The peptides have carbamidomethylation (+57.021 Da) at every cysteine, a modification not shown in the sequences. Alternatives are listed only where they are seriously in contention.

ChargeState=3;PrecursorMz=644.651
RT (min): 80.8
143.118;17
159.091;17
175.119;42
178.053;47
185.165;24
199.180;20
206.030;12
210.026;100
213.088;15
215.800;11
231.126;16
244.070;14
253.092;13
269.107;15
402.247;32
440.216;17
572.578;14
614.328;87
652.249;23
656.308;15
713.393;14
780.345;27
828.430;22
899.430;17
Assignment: KHFDHDPNLDVPDLNR
Conf.: 90%
Elemental formula: C84H126N26O27; Monoisotopic mass: 1930.9286 Da; Matched intensity: 38%; Bond coverage: 6 of 15; From protein: Uncharacterized protein (LtaPh_2409100, A0A640KI98); Species: Leishmania tarentolae
Marked peaks: 175.119 -> y1 +R, 402.247 -> y3 +LN, 614.328 -> y5 +PD, 713.393 -> y6 +V, 828.430 -> y7 +D, 780.345 -> b6, 440.216 -> internal DPNL

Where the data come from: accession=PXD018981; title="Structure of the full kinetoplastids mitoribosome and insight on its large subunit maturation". Species listed for the study: Leishmania tarentolae and Trypanosoma cruzi cruzi. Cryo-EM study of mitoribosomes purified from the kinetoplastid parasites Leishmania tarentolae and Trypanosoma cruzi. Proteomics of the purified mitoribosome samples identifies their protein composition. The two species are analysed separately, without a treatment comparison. Proteolysis was carried out with trypsin. Spectra from Q Exactive, fragmentation method HCD.